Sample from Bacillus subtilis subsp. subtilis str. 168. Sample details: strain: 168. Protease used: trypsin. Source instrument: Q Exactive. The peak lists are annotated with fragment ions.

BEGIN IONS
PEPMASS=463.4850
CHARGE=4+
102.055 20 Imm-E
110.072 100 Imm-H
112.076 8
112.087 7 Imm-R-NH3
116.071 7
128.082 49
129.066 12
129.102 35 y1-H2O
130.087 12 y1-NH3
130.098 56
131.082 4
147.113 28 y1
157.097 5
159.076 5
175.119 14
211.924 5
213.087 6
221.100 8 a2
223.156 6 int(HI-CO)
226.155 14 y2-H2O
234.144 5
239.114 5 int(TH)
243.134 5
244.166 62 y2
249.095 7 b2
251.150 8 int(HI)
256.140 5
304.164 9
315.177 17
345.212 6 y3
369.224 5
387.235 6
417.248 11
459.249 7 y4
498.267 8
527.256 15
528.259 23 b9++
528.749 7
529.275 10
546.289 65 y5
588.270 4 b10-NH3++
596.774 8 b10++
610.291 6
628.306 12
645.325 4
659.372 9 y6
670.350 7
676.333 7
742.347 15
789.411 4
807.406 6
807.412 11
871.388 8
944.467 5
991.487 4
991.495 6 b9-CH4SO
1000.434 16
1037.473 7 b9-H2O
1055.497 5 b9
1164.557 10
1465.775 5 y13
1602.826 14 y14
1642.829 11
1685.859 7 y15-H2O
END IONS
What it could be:
* M[Oxidation]THVLRGEDHISNTPK	confident, 99%
Mods: oxidation on M1
Error: +0.2 ppm
Bonds covered: 9 of 15
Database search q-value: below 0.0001
Protein match: Glutamate--tRNA ligase (gltX, P22250)
Location: 209-224
Precursor neutral mass: 1849.911 Da